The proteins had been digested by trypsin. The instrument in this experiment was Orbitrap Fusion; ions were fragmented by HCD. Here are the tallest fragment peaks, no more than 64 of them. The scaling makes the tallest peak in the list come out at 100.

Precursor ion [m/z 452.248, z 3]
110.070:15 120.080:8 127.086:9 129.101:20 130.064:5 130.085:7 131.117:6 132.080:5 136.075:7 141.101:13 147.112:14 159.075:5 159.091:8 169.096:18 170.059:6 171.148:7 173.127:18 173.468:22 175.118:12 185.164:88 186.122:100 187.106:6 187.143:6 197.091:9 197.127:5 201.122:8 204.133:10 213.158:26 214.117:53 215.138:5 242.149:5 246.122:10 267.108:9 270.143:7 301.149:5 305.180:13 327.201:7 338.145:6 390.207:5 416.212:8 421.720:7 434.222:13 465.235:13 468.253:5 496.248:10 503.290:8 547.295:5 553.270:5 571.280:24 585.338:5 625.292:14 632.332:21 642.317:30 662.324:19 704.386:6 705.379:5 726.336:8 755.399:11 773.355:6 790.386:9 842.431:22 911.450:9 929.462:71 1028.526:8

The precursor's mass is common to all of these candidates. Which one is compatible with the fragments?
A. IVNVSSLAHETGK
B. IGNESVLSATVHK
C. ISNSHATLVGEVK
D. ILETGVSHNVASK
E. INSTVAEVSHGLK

A
Series b and y, matched ions: 14 for A, 1 for B, 2 for C, 2 for D and 2 for E.

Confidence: almost certain
Peak identities:
147.112 y1 +K
204.133 y2 +G
305.180 y3 +T
434.222 y4 +E
571.280 y5 +H
642.317 y6 +A
755.399 y7 +L
842.431 y8 +S
421.720 y8(2+)
929.462 y9 +S
465.235 y9(2+)
1028.526 y10 +V
213.158 b2 +IV
327.201 b3 +N
129.101 y1-H2O
130.085 y1-NH3
186.122 y2-H2O
187.106 y2-NH3
416.212 y4-H2O
553.270 y5-H2O
625.292 y6-NH3
911.450 y9-H2O
185.164 a2
159.075 TG internal
173.127 SL-CO internal
201.122 SL internal
214.117 VN internal
267.108 HE internal
301.149 NVS internal
338.145 AHE internal
110.070 imm. H